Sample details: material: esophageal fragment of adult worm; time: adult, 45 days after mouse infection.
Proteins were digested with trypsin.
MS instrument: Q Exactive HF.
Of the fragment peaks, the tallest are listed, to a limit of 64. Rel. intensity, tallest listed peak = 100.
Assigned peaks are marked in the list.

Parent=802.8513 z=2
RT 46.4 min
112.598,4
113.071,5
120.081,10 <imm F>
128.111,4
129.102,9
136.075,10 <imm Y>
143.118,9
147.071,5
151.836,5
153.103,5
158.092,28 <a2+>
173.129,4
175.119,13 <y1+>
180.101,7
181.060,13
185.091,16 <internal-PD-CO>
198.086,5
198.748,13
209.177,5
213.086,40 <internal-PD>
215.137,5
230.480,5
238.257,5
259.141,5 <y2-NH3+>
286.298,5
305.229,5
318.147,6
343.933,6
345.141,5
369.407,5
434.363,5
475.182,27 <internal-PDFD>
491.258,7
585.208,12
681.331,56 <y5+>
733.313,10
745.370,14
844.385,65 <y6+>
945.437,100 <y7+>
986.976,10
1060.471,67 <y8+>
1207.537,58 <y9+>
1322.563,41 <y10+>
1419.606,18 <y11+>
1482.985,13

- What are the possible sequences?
  NAPDFDTYYQNTR (confidence 0.99)

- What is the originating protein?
  VPS13C protein, putative (A0A5K4EB16), residues 1095 to 1107 (other genes whose proteins hold it: 2).

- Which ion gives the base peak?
  m/z 945.437 is y7+: the last 7 residues (TYYQNTR), charge 1+.